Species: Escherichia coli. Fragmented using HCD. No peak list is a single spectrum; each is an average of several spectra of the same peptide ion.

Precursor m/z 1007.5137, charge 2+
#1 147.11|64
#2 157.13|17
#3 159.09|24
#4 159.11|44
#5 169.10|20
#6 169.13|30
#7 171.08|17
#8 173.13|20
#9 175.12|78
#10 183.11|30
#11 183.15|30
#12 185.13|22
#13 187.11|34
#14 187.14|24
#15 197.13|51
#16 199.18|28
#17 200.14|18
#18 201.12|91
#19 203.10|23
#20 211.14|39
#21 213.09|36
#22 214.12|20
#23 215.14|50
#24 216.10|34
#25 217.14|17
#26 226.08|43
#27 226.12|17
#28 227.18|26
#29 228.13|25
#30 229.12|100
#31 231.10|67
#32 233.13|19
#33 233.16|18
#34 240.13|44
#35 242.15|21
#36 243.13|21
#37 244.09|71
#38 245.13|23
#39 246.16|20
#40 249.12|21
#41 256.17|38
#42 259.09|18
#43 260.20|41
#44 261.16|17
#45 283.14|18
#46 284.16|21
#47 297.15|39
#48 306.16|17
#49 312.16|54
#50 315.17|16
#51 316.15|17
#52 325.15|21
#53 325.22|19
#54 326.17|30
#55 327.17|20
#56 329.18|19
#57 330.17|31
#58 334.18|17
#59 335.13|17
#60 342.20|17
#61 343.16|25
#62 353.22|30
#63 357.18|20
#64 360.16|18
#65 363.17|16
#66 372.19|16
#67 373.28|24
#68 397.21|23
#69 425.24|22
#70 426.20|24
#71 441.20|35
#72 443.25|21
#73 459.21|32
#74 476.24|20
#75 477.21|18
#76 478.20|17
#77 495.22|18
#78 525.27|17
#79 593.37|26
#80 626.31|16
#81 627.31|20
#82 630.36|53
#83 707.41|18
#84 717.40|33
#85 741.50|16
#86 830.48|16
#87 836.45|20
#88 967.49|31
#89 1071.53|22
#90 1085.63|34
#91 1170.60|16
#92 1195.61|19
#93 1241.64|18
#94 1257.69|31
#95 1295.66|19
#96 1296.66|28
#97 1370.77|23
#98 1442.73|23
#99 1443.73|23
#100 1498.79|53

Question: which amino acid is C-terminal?
Lysine, symbol K.

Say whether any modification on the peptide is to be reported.
Nope.

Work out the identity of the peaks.
- y1, 147.11
- a2, 201.12
- b2, 229.12
- y2, 260.20
- b3, 342.20
- y3, 373.28
- b4-H2O, 425.24
- b4, 443.25
- y5, 593.37
- y6, 707.41
- y7, 836.45
- y8, 967.49
- y11, 1295.66
- y11 iso1, 1296.66
- y12, 1442.73
- y12 iso1, 1443.73

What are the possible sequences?
IDITEFTNLMENGYLLK, probability 0.99